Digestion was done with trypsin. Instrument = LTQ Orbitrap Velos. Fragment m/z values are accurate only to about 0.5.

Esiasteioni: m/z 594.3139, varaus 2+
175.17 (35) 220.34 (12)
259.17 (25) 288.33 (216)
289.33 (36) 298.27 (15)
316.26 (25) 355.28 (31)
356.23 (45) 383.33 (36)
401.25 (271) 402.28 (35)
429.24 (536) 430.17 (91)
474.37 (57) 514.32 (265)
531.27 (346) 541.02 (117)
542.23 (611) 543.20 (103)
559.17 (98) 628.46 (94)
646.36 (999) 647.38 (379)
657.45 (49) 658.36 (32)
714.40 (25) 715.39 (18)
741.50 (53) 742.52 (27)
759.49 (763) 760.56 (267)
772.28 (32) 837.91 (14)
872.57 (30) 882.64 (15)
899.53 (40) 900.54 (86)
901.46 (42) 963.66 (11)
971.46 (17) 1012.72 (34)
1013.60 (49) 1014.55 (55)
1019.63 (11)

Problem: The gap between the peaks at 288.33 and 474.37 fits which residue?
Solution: Between the peaks lies a gap of 186.04, matching tryptophan (W), for which the residue mass is 186.08.

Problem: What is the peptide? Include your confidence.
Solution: [-17.0265]-QFGLIDGWLR
P(correct): 99%

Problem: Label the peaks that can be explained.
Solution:
  175.17 y1
  259.17 b2
  288.33 y2
  298.27 b3-18
  316.26 b3
  401.25 a4
  429.24 b4
  430.17 b4 isotope
  474.37 y3
  514.32 y4-17
  531.27 y4
  542.23 b5
  543.20 b5 isotope
  628.46 y5-18
  646.36 y5
  647.38 y5 isotope
  657.45 b6
  714.40 b7
  741.50 y6-18
  759.49 y6
  760.56 y6 isotope
  872.57 y7
  900.54 b8
  901.46 b8 isotope
  1013.60 b9

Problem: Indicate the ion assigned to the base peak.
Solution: m/z 646.36 is assigned as y5, that is, the last 5 residues (DGWLR), charge 1+.

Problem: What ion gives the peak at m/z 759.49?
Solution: The m/z 759.49 peak is y6, meaning the last 6 residues (IDGWLR), charge 1+.